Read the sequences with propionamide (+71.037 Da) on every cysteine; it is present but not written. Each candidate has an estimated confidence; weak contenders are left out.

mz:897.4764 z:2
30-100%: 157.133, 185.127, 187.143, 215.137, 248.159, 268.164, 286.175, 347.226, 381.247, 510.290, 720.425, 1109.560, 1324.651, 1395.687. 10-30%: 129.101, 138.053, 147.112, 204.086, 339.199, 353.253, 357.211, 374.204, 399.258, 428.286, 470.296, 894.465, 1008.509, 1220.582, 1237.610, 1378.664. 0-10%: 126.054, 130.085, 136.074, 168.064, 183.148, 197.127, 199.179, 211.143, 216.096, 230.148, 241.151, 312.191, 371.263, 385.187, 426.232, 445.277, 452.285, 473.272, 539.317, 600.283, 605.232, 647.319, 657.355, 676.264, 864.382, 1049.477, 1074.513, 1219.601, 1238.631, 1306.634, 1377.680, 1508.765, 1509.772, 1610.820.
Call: AITIASQTNCPLYVTK
Confidence in the match: 99%
Modifications: only the fixed ones; Elemental formula: C79H132N20O25S; Intensity explained: 85%; Bond coverage: 13 of 15; Species: Homo sapiens
Peak identities:
147.112: y1
248.159: y2
347.226: y3
510.290: y4
720.425: y6
894.465: y7
1008.509: y8
1109.560: y9
1237.610: y10
1324.651: y11
1395.687: y12
1508.765: y13
185.127: b2
286.175: b3
399.258: b4
470.296: b5
1074.513: b10
129.101: y1-18
130.085: y1-17
230.148: y2-18
1219.601: y10-18
1220.582: y10-17
1306.634: y11-18
1377.680: y12-18
1378.664: y12-17
268.164: b3-18
381.247: b4-18
452.285: b5-18
539.317: b6-18
157.133: a2
371.263: a4
183.148: int(PL-28)
187.143: int(IT-28)
197.127: int(IT-18)
211.143: int(PL)
215.137: int(IT)
216.096: int(SQ)
374.204: int(PLY)
385.187: int(CPL)
473.272: int(PLYV)
136.074: imm(Y)
1509.772: y13 isotope

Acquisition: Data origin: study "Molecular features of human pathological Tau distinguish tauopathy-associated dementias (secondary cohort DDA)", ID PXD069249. Sample origin: Homo sapiens. Sample conditions: material: brain tissue, Brodmann area 39; extract: sarkosyl-insoluble fraction; clinical group: progressive supranuclear palsy. Protein digestion was performed with trypsin. For these measurements the instrument was Q Exactive HF and fragmentation was done by HCD.